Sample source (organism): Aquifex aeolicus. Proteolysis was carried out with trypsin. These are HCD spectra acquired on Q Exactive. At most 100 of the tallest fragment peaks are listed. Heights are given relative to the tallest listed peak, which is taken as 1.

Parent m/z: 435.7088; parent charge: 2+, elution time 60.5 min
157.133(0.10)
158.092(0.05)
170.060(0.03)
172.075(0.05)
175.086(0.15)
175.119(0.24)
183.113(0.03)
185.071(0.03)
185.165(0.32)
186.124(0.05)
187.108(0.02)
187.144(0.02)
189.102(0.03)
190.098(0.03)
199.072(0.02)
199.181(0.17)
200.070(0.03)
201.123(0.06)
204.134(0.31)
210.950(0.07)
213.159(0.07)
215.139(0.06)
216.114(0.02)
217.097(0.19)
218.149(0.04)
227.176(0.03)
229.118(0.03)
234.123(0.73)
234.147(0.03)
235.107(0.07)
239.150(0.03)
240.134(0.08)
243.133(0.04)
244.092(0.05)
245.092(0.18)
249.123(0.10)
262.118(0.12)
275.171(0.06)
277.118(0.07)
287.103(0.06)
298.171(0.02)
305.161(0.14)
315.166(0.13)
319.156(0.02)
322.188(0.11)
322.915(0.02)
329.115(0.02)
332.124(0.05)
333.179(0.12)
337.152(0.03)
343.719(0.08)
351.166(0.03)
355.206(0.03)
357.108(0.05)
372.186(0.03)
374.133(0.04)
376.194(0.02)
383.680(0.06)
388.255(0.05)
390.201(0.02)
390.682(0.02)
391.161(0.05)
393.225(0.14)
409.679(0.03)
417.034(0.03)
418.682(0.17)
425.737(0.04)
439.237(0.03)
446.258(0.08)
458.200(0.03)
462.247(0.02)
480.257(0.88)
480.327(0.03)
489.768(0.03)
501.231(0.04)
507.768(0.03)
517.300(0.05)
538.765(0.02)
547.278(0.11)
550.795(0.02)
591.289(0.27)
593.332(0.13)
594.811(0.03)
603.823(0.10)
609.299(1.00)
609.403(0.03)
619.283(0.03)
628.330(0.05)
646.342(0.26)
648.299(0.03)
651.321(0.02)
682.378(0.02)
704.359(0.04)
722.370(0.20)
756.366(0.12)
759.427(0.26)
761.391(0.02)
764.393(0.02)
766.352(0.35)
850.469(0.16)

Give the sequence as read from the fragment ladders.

The precursor's neutral mass is 869.403 Da, given m/z 435.7088 and charge 2+.

y series (read from the C-terminus; start 19.018, water plus a proton):
y1 175.119: +156.101 = R
y2 322.188: +147.069 = F
y3 393.225: +71.037 = A
y4 480.257: +87.032 = S
y5 609.299: +129.042 = E
y6 756.366: +147.067 = F
Last y ion to whole peptide (MH+): 114.04 = N

b series from the N-terminal end, starting value H+ (1.007):
b2 262.118: +261.111 = a gap that could be F + N
b3 391.161: +129.043 = E

The matched sequence, NFESAFR, has a theoretical mass of 869.403 Da.

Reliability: 0.99
Explained peaks:
158.092 y1-17
175.119 y1
234.123 a2
245.092 b2-17
249.123 internal-FE-28
262.118 b2
277.118 internal-FE
305.161 y2-17
322.188 y2
374.133 b3-17
376.194 y3-17
391.161 b3
393.225 y3
462.247 y4-18
480.257 y4
591.289 y5-18
609.299 y5
756.366 y6